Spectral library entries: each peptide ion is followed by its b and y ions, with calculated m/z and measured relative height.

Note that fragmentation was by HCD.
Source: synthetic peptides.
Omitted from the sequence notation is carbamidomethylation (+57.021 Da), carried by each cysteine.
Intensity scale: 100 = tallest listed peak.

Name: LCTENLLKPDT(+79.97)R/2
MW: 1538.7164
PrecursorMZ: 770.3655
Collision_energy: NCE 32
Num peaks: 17
175.119 51 y1
274.122 71 b2
356.133 13 y2
375.170 18 b3
504.212 12 b4
568.213 100 y4
618.255 47 b5
633.808 9 y10(2+)
696.308 42 y5
713.823 11 y11(2+)
731.339 91 b6
809.392 37 y6
844.423 28 b7
922.476 14 y7
1036.519 23 y8
1184.598 43 b10
1266.609 21 y10

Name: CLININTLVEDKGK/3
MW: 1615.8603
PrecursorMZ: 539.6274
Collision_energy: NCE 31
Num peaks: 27
147.113 5 y1
204.134 11 y2
274.122 46 b2
332.229 22 y3
338.187 12 y6(2+)
387.206 18 b3
394.729 6 y7(2+)
445.253 5 y8(2+)
447.256 19 y4
501.249 29 b4
502.275 10 y9(2+)
558.817 10 y10(2+)
576.299 54 y5
614.333 24 b5
615.838 23 y11(2+)
672.380 39 y12(2+)
675.367 100 y6
707.374 1 b12(2+)
728.376 8 b6
728.922 3 y13(2+)
788.451 27 y7
829.424 13 b7
889.499 21 y8
942.508 2 b8
1003.542 18 y9
1116.626 5 y10
1230.669 2 y11

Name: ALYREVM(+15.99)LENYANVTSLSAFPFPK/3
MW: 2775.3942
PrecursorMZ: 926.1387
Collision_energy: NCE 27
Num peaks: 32
147.113 15 y1
244.166 54 y2
440.223 15 b7(2+)
488.287 62 y4
561.287 8 b9(2+)
618.308 19 b10(2+)
633.336 8 b5
635.355 27 y5
699.840 54 b11(2+)
706.392 27 y6
732.404 8 b6
735.358 15 b12(2+)
792.380 8 b13(2+)
793.424 50 y7
841.914 69 b14(2+)
879.439 19 b7
892.438 12 b15(2+)
892.946 8 y16(2+)
906.508 27 y8
992.523 19 b8
993.540 46 y9
1071.530 4 b19(2+)
1094.588 100 y10
1121.566 27 b9
1193.656 15 y11
1235.609 35 b10
1307.699 23 y12
1378.737 12 y13
1398.672 12 b11
1469.709 15 b12
1583.752 12 b13
1682.821 8 b14

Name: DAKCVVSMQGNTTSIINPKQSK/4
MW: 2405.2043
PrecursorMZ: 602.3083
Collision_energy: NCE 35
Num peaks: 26
147.113 100 y1
187.071 19 b2
234.145 21 y2
294.179 10 y5(2+)
315.166 17 b3
351.201 12 y6(2+)
362.203 22 y3
380.687 7 b7(2+)
407.743 9 y7(2+)
446.207 11 b8(2+)
475.197 17 b4
490.298 18 y4
507.801 20 y9(2+)
558.325 22 y10(2+)
574.265 66 b5
587.351 93 y5
608.848 20 y11(2+)
665.870 17 y12(2+)
673.334 34 b6
694.381 39 y13(2+)
701.394 73 y6
760.366 38 b7
814.478 66 y7
927.562 21 y8
1014.594 45 y9
1115.642 14 y10

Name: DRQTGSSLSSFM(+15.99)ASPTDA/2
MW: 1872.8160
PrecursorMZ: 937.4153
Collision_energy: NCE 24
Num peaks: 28
272.135 2 b2
306.130 3 y3
400.194 2 b3
403.182 100 y4
490.214 22 y5
501.242 5 b4
558.263 2 b5
561.251 6 y6
645.295 5 b6
657.293 4 b12(2+)
692.812 4 b13(2+)
708.287 6 y7
732.327 4 b7
736.328 8 b14(2+)
784.854 2 b15(2+)
835.378 6 b16(2+)
845.411 18 b8
855.355 3 y8
892.891 8 b17(2+)
932.443 13 b9
942.387 4 y9
1019.475 6 b10
1029.419 4 y10
1166.544 9 b11
1229.535 1 y12
1313.579 6 b12
1384.616 8 b13
1471.648 20 b14

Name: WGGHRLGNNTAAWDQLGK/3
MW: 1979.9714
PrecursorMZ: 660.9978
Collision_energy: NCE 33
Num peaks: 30
147.113 27 y1
204.134 100 y2
317.218 49 y3
354.190 4 b6(2+)
438.188 4 b4
439.723 12 b8(2+)
445.277 30 y4
496.744 25 b9(2+)
547.268 38 b10(2+)
560.304 47 y5
582.786 30 b11(2+)
594.290 15 b5
609.299 4 y11(2+)
618.305 40 b12(2+)
707.374 4 b6
711.345 11 b13(2+)
746.383 64 y6
768.858 39 b14(2+)
772.402 4 y14(2+)
817.420 87 y7
832.887 15 b15(2+)
840.932 4 y15(2+)
869.443 6 y16(2+)
878.438 17 b8
888.457 58 y8
897.953 62 y17(2+)
989.505 11 y9
992.481 20 b9
1164.566 4 b11
1235.603 15 b12

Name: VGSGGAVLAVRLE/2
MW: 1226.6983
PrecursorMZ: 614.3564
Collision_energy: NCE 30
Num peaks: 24
148.060 8 y1
157.097 14 b2
244.129 7 b3
261.145 5 y2
301.151 3 b4
358.172 3 b5
417.246 19 y3
429.209 20 b6
484.288 2 b11(2+)
516.314 23 y4
528.278 11 b7
540.830 2 b12(2+)
587.351 60 y5
641.362 3 b8
700.435 100 y6
712.399 3 b9
799.504 58 y7
811.467 1 b10
870.541 17 y8
927.562 19 y9
967.568 3 b11
984.584 20 y10
1071.616 12 y11
1128.637 20 y12

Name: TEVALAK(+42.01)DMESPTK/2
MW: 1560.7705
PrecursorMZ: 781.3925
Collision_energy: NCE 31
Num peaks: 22
147.113 6 y1
231.098 100 b2
248.160 5 y2
330.166 53 b3
345.213 34 y3
401.203 31 b4
432.245 35 y4
514.287 6 b5
524.753 2 y9(2+)
561.288 10 y5
581.295 6 y10(2+)
585.324 4 b6
666.347 1 y12(2+)
692.328 20 y6
755.430 1 b7
807.355 37 y7
870.457 2 b8
977.461 54 y8
1048.498 93 y9
1161.582 53 y10
1232.619 56 y11
1331.688 21 y12

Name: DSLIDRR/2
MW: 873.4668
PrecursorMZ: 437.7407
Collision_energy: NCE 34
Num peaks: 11
175.119 35 y1
203.066 14 b2
280.169 6 y4(2+)
316.150 11 b3
331.220 24 y2
336.711 12 y5(2+)
380.227 100 y6(2+)
446.247 5 y3
544.261 2 b5
559.331 5 y4
700.362 3 b6

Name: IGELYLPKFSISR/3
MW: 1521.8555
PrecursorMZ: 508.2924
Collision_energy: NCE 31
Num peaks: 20
171.113 18 b2
175.119 7 y1
262.151 2 y2
300.155 31 b3
369.219 2 y6(2+)
375.235 2 y3
413.239 3 b4
417.745 27 y7(2+)
462.267 7 y4
474.287 14 y8(2+)
555.819 13 y9(2+)
576.303 6 b5
609.336 11 y5
612.361 18 y10(2+)
676.882 16 y11(2+)
705.393 100 y12(2+)
737.430 3 y6
834.483 68 y7
947.567 11 y8
1110.631 6 y9

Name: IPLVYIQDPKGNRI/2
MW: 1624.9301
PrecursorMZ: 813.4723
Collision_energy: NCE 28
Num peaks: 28
211.144 25 b2
288.203 2 y2
324.228 21 b3
402.246 2 y3
423.297 25 b4
459.267 7 y4
464.254 1 y8(2+)
520.796 4 y9(2+)
586.360 25 b5
587.362 4 y5
602.328 11 y10(2+)
651.862 20 y11(2+)
684.415 91 y6
699.444 11 b6
708.404 9 y12(2+)
747.925 5 b13(2+)
756.930 100 y13(2+)
799.442 18 y7
827.503 7 b7
927.501 31 y8
942.529 35 b8
1040.585 30 y9
1167.677 2 b10
1203.648 49 y10
1224.699 1 b11
1302.716 14 y11
1415.801 12 y12
1512.853 1 y13

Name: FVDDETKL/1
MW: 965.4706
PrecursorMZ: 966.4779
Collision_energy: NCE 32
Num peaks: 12
247.144 65 b2
260.197 100 y2
361.245 79 y3
362.171 49 b3
477.198 74 b4
490.287 27 y4
605.314 50 y5
606.241 42 b5
707.288 29 b6
720.341 48 y6
819.409 12 y7
835.383 25 b7